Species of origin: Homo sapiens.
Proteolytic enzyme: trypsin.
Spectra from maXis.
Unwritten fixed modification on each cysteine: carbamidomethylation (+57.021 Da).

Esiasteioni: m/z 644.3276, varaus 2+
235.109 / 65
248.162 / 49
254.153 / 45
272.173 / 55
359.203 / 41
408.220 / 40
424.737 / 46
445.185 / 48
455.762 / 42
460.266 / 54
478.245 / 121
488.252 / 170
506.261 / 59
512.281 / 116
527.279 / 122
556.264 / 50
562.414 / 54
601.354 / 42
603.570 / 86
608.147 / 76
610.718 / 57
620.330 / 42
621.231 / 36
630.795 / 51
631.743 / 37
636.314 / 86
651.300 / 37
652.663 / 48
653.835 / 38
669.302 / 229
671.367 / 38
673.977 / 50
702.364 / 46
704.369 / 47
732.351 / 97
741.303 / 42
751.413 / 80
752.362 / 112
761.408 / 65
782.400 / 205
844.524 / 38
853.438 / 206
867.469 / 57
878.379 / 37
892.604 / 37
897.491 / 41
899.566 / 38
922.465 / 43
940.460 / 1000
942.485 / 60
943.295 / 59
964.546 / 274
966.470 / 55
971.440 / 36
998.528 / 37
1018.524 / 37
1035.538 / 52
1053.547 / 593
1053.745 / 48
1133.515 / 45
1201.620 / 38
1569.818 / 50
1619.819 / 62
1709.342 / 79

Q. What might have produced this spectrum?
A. SFLSALEEYTK (0.99)

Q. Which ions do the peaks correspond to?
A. y8 (940.46), y9 (1053.55), y5 (669.30), y7 (853.44), y6 (782.40), b5-H2O (488.25), y9++ (527.28), b2 (235.11), b5 (506.26), y9-H2O (1035.54), y2 (248.16), y8-H2O (922.47), y5-H2O (651.30)

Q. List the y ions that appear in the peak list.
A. y2, y5, y6, y7, y8 and y9.

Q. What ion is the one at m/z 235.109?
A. mz=235.109; ion=b2; description=the first 2 residues (SF), charge 1+